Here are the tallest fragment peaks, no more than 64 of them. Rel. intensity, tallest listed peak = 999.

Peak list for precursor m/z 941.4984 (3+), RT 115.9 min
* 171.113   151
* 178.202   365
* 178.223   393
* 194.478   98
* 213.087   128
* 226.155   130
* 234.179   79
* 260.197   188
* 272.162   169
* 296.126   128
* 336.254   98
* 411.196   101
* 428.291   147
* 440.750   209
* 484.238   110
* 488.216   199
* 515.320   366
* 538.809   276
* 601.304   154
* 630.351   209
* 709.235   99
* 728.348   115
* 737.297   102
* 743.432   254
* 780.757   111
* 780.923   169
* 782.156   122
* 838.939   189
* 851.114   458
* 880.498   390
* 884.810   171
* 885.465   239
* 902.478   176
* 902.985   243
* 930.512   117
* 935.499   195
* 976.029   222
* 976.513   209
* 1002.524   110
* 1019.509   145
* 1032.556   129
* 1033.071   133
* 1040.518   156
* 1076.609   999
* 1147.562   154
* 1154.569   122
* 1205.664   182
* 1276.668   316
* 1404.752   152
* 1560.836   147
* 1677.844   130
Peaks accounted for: 260.197: y2, 428.291: y4, 515.320: y5, 630.351: y6, 743.432: y7, 880.498: y8, 440.750: y8^2, 1076.609: y10, 538.809: y10^2, 1205.664: y11, 1404.752: y13, 1560.836: y15, 780.923: y15^2, 902.478: y17^2, 976.029: y18^2, 1032.556: y19^2, 851.114: y23^3, 171.113: b2, 272.162: b3, 484.238: b5, 1019.509: b9, 1040.518: b19^2, 1154.569: b21^2, 935.499: prec-H2O^3, 213.087: internal PD, 488.216: internal PDFQ, 902.985: y17^2+i
Candidate: LGTPDFQLFKN[Deamidated]GVAQEPVHLDSPAIK
Confidence in the match: strong, 95%
Next best: none
PTMs: deamidation on N11
Molecular formula: C129H200N32O39
Calculated monoisotopic mass: 2821.4650 Da
Intensity explained: 62%
Bonds covered: 16 of 25
Residues whose order the peaks leave open: L1-G2, P4-D5, F6-Q7, K10-N11, G12-V13, A14-Q15, P17-V18, P23-A24, I25-K26

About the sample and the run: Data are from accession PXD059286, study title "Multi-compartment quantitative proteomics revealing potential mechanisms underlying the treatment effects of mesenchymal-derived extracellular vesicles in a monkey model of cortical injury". The specimen is from Macaca mulatta. Sample details: material: depleted plasma; health: cortical injury of primary motor cortex; time: 14 days after injury (before second infusion). Proteolysis was carried out with trypsin. The spectra come from Orbitrap Fusion Lumos, and fragmentation was by HCD.